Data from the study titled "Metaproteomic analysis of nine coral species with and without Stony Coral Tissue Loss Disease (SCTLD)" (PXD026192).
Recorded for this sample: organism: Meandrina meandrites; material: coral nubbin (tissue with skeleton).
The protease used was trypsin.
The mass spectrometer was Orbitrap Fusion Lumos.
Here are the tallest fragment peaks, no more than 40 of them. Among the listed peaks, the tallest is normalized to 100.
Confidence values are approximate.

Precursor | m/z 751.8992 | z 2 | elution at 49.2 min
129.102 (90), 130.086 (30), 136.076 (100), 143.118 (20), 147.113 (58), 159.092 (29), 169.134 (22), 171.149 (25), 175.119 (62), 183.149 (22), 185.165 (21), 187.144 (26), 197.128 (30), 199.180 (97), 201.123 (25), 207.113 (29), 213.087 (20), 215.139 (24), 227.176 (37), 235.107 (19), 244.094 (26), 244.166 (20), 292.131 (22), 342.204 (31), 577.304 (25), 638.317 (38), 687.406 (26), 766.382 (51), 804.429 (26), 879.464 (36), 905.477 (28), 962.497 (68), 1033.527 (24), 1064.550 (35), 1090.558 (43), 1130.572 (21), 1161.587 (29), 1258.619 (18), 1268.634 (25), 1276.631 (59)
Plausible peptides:
1) ILDAGAGTGGIGEMLK (confidence 0.99)
Error: +1.9 ppm
Explained intensity: 48%
Bonds covered: 9 of 15
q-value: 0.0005
Observed mass: 1501.784 Da
Residues the ladder does not order: G9-I11, G12-L15
Labelled peaks: 199.180 a2, 129.102 y1-H2O, 962.497 y10, 1276.631 y14, 147.113 y1, 1090.558 y12, 227.176 b2, 342.204 b3, 130.086 y1-NH3, 1161.587 y13, 905.477 y9, 804.429 y8, 244.094 internal DAG, 577.304 y5, 1033.527 y11, 1258.619 y14-H2O